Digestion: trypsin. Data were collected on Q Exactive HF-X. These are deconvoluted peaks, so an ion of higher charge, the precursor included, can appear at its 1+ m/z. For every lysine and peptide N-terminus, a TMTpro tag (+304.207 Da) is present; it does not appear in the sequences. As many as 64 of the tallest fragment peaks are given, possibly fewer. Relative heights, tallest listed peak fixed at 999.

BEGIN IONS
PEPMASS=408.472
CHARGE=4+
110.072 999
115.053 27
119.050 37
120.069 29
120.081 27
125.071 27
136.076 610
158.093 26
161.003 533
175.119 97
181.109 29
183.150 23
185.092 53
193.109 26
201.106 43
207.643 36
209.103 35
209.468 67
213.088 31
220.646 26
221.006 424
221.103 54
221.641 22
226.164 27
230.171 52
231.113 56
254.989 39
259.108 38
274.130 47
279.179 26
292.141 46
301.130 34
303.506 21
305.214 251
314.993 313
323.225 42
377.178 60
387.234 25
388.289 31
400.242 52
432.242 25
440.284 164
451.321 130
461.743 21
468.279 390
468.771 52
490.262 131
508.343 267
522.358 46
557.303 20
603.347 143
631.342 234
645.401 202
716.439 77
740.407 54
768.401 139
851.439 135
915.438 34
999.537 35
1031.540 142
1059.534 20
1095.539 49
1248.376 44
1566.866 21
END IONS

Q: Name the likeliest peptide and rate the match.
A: YYHM[+15.9949]AHGK
Est. probability: 99%

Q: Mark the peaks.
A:
- immonium H, 110.07
- immonium Y, 136.08
- int(AH-CO), 181.11
- int(AH), 209.10
- y1++, 226.16
- int(YH), 301.13
- tag ion, 305.21
- y5-CH4SO++, 400.24
- y5++, 432.24
- a1, 440.28
- y1, 451.32
- b1, 468.28
- y2, 508.34
- a2, 603.35
- b2, 631.34
- y3, 645.40
- y4, 716.44
- a3, 740.41
- b3, 768.40
- b4-CH4SO, 851.44
- b4, 915.44
- b6-CH4SO, 1059.53

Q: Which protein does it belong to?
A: Dihydrolipoyl dehydrogenase, mitochondrial (DLD, P09622), residues 97 to 104.

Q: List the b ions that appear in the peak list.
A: b1, b2, b3 and b4.

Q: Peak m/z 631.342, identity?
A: mz=631.342; ion=b2; description=the first 2 residues (YY), charge 1+

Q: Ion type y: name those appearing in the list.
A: y1, y2, y3, y4 and y5.